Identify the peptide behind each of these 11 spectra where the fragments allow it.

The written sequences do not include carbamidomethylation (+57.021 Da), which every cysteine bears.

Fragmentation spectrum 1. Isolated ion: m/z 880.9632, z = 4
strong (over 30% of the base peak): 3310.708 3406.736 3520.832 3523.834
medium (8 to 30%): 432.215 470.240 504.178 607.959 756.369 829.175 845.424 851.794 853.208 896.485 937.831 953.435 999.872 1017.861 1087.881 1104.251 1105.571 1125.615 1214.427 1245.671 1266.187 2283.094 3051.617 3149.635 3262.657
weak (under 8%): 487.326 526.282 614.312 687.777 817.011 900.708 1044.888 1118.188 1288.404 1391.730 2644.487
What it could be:
1. LPCVEDYLSAILNRVCLLHEKTPVSEHVTK [tentative]
Marked peaks:
precursor 3520.832
y28 3310.708
y26 3051.617
y8 896.485
y10 1125.615
y28^3+ 1104.251
y22^2+ 1266.187
CVED internal 504.178
y26^3+ 1017.861
b4 470.240
y12 1391.730
y23 2644.487

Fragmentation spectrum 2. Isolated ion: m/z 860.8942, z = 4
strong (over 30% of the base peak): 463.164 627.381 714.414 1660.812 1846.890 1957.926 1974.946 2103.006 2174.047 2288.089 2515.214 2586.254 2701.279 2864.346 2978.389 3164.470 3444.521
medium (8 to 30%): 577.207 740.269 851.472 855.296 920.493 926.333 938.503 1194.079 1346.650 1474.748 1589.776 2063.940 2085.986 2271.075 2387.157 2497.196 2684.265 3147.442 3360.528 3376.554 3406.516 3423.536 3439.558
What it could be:
1. M(+15.99)EWNYDAQVNAQQWADKCTFSHSPIELR [confident]
Marked peaks:
y19 2288.089
y15 1846.890
y23 2701.279
y16 1974.946
y24 2864.346
y5 627.381
y18 2174.047
y25 2978.389
y17 2103.006
y6 714.414
y22 2586.254
b3 463.164
y14 1660.812
y21 2515.214
y26 3164.470
y16-17 1957.926
b4 577.207
b5 740.269
y19-17 2271.075
y26-17 3147.442
y7 851.472
y20 2387.157
y17-17 2085.986
y12 1474.748
y8 938.503
b6 855.296
y21-18 2497.196
y23-17 2684.265
y11 1346.650
y13 1589.776
y20^2+ 1194.079
b7 926.333
y8-18 920.493

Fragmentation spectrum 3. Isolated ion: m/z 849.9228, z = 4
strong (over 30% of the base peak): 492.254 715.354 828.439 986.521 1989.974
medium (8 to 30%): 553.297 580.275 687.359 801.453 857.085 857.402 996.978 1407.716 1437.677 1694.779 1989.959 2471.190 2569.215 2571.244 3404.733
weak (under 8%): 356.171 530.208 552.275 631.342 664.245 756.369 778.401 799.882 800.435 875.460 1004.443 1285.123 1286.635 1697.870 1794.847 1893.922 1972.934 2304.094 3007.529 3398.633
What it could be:
1. KGCGLQALPPAGQEPVVQECYQPFHLPGYR [fairly confident]
Marked peaks:
b8 828.439
y4 492.254
b7 715.354
y8 986.521
y13 1694.779
PPAGQE internal 580.275
y22^3+ 857.085
y11 1437.677
y22 2569.215
y16 1989.959
PVVQE internal 553.297
b14 1407.716
a7 687.359
y16-17 1972.934
y19 2304.094
y22^2+ 1285.123

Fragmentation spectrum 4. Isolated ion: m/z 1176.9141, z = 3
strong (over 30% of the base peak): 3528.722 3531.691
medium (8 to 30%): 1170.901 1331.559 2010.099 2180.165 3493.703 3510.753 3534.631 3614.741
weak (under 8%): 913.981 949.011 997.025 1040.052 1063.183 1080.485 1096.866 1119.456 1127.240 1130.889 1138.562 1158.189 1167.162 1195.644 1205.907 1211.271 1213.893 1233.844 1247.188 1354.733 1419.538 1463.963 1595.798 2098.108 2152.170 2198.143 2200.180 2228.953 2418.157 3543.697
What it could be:
1. QITPPTAELHLVAPDLEALSTPDSCEENNAAPK [tentative]
Marked peaks:
precursor 3528.722
y12 1331.559
b19 2010.099
b21-18 2180.165
precursor-18^3+ 1170.901
b18^2+ 949.011
b13-17 1354.733

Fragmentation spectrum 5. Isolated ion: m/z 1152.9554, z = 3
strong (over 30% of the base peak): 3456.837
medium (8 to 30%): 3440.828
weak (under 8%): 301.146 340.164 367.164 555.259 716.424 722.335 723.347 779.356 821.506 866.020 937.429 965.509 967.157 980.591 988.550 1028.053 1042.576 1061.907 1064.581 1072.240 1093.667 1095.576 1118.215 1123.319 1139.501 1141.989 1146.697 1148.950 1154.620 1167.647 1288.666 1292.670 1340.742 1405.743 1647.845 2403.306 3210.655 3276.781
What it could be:
1. (-17.03)-QASPQNLGSSGLLHPQMSPLLHSLVGQHILSVK [fairly confident]
Marked peaks:
y21^2+ 1167.647
y10 1093.667
b25^2+ 1288.666
b7 722.335
y19^2+ 1042.576
b8 779.356
y9 980.591
b4 367.164

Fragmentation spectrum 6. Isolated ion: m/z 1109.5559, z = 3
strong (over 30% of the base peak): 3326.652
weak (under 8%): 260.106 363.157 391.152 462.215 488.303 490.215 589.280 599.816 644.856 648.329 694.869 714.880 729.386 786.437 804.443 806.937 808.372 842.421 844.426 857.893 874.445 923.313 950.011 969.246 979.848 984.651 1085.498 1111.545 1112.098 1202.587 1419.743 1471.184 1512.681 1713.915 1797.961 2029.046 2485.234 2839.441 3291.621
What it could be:
1. MGAMVVELKENLLALTTTYYNEGHCVLEK [fairly confident]
Marked peaks:
precursor 3326.652
b17-17 1797.961
y7 842.421
b11 1202.587
y14^2+ 857.893
y19-17^2+ 1111.545
b18-17^2+ 950.011
b3 260.106
b16 1713.915
b5 490.215
y12 1512.681
b13^2+ 714.880
y9 1085.498
y4 488.303
b22 2485.234
b6 589.280
b15^2+ 806.937
b4 391.152
y5 648.329

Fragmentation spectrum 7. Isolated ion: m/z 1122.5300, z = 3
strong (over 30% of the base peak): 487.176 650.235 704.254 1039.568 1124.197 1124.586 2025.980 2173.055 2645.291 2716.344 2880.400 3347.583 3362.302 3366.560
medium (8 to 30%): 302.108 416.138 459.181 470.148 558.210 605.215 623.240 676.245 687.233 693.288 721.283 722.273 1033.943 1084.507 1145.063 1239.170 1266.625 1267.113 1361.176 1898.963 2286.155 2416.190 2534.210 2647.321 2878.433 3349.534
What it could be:
1. NDEGAYALDMLFQNFDHTLMPVQFNVHAK [fairly confident]
Marked peaks:
y23 2716.344
y18 2173.055
y22 2645.291
b5 487.176
y17 2025.980
b7-17 704.254
b6 650.235
y9 1039.568
b7 721.283
a5 459.181
b4 416.138
y28^3+ 1084.507
y19 2286.155
b5-17 470.148
y21^2+ 1266.625

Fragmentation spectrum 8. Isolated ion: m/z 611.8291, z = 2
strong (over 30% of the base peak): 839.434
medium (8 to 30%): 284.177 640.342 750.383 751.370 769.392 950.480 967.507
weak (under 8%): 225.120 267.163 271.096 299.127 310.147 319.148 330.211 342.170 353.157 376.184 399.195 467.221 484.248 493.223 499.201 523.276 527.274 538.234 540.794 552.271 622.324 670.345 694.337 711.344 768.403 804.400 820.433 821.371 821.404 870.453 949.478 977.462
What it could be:
1. AALQAQLQDHK [confident]
Marked peaks:
y7 839.434
y6-17 751.370
y8-17 950.480
y8 967.507
y5 640.342
y6-18 750.383
y2 284.177
y6-17^2+ 376.184
y8^2+ 484.248
y9^2+ 540.794
y8-18 949.478
y6 768.403
y5-18 622.324
y3 399.195

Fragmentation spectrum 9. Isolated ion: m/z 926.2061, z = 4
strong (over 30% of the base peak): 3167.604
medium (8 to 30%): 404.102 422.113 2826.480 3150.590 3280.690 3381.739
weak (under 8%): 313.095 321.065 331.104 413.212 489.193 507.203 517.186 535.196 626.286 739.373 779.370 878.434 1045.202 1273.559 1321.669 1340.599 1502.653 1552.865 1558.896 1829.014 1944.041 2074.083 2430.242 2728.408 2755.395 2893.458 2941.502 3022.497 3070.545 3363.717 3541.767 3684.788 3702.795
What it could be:
1. CCTLPEDQRLPCVEDYLSAILNRVCLLHEK [fairly confident]
Marked peaks:
y26 3167.604
y28 3381.739
y27 3280.690
y23 2826.480
b3 422.113
y26-17 3150.590
b4-18 517.186
b2 321.065
y29 3541.767
b4 535.196
y3 413.212
y24 2941.502
y25 3070.545
y15 1829.014
a4 507.203
y28-18 3363.717
y13 1552.865
PEDQRL internal 739.373
y16 1944.041
PEDQR internal 626.286
b10 1273.559

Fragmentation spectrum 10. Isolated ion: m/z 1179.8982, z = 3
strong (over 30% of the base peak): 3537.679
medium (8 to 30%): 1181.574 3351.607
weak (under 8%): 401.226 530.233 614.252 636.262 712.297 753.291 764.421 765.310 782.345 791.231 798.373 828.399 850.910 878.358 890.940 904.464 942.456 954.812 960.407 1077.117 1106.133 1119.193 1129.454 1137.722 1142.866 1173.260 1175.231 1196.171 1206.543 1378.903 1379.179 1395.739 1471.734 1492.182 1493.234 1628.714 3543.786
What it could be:
1. GQPGDQQAPAEPVPFHTQPFSHYGQALCVAFR [tentative]
Marked peaks:
precursor 3537.679
y20^2+ 1181.574
b8-17 765.310
b8 782.345
y15^2+ 890.940

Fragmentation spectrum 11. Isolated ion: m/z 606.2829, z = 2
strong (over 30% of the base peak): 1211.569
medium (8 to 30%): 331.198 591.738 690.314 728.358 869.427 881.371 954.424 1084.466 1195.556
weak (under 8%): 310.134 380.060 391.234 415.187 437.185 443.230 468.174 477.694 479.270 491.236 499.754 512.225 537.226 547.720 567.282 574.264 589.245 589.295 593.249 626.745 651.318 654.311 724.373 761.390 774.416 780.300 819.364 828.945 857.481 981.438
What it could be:
1. KETDMEFPSK [tentative]
Marked peaks:
precursor 1211.569
y3 331.198
y8 954.424
b7 881.371
y5-18 589.295

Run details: Species of origin: Mus musculus. Cleaved with trypsin. Data were collected on timsTOF Pro. The peak lists were processed by MaxQuant, which moves fragments of known charge to their 1+ m/z.